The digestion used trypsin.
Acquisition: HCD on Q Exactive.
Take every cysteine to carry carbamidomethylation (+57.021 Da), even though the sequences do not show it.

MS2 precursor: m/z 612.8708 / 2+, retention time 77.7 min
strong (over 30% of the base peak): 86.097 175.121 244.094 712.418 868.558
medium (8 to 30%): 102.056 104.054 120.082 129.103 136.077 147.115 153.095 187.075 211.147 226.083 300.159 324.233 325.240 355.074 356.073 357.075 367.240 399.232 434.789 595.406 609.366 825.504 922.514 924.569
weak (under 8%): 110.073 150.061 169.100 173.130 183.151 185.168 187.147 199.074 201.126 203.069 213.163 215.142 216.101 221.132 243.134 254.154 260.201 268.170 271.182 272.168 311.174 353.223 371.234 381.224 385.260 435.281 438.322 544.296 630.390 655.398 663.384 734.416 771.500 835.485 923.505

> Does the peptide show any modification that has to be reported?
No modification to report.

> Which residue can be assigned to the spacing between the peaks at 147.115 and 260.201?
Delta = 113.086; match: leucine or isoleucine (L/I) (residue mass 113.084).

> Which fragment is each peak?
147.115  y1 +K
260.201  y2 +I
771.500  y7
868.558  y8 +P
434.789  y8(2+)
244.094  b2 +EN
129.103  y1-H2O
371.234  y3-H2O
226.083  b2-H2O
102.056  a1
216.101  a2
268.170  int(PAV)
367.240  int(PAVV)
609.366  int(PAVVIE)
86.097  immonium L/I

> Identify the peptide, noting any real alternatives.
ENIPAVVIEIK
ID confidence: very high, 99%
Alternatives: none

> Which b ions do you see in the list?
b2.

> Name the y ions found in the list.
y1, y2, y7 and y8.